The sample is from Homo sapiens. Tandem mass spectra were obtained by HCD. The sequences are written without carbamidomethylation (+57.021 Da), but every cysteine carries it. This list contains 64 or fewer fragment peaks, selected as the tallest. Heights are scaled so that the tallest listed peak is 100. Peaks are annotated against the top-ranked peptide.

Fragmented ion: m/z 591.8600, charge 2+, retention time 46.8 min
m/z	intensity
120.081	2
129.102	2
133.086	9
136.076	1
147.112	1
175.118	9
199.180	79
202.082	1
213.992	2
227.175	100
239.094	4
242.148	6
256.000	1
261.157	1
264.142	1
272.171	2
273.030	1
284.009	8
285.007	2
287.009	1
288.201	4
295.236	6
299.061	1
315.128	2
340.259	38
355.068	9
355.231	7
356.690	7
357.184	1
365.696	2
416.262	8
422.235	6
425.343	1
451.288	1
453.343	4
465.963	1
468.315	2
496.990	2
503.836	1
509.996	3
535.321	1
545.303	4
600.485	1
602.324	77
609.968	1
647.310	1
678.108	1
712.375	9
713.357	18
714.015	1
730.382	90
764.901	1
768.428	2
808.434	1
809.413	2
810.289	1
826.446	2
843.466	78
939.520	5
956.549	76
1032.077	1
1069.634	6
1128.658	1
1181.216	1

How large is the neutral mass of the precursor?
Multiplying (m/z − 1.00728) by 2 gives a neutral mass of 1181.705 Da.

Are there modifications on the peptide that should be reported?
No modification to report.

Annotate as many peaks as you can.
y1 (175.118) | a2 (199.180) | b2 (227.175) | internal-LQ (242.148) | y2 (288.201) | internal-QGE (315.128) | b3 (340.259) | internal-LLQ (355.231) | y6-H2O²⁺ (356.690) | y6-NH3²⁺ (357.184) | y6²⁺ (365.696) | y3 (416.262) | y7²⁺ (422.235) | b4 (453.343) | internal-LLLQ (468.315) | y9²⁺ (535.321) | y4 (545.303) | y5 (602.324) | y6-H2O (712.375) | y6-NH3 (713.357) | y6 (730.382) | y7-NH3 (826.446) | y7 (843.466) | y8-NH3 (939.520) | y8 (956.549) | y9 (1069.634)

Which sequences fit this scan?
LLLLQGEQLR
Match confidence: 90%

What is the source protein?
Kallikrein-10 (KLK10, O43240), residues 101 to 110.